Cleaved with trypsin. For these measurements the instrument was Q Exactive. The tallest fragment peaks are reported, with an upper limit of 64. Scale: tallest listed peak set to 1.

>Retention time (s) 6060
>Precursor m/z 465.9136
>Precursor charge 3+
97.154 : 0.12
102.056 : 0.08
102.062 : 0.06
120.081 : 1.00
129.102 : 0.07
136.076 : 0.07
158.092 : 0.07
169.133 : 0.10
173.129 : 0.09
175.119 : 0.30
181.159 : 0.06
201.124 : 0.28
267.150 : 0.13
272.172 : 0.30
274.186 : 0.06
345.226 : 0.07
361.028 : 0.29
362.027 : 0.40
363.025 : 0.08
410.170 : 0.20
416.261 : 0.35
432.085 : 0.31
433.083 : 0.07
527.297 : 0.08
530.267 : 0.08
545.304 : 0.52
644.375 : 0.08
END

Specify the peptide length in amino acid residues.
Length: 13 residues.

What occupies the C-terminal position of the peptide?
It is arginine (R).

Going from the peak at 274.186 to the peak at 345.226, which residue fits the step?
Peak-to-peak difference 71.040; matches alanine (A), residue mass 71.037.

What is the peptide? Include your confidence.
FFDIGATVEAAVR - 99%

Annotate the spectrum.
E immonium = 102.056; F immonium = 120.081; y1-17 = 158.092; int TV-28 = 173.129; y1 = 175.119; int TV = 201.124; a2 = 267.150; y2 = 274.186; y3 = 345.226; b3 = 410.170; y4 = 416.261; y5-18 = 527.297; y5 = 545.304; y6 = 644.375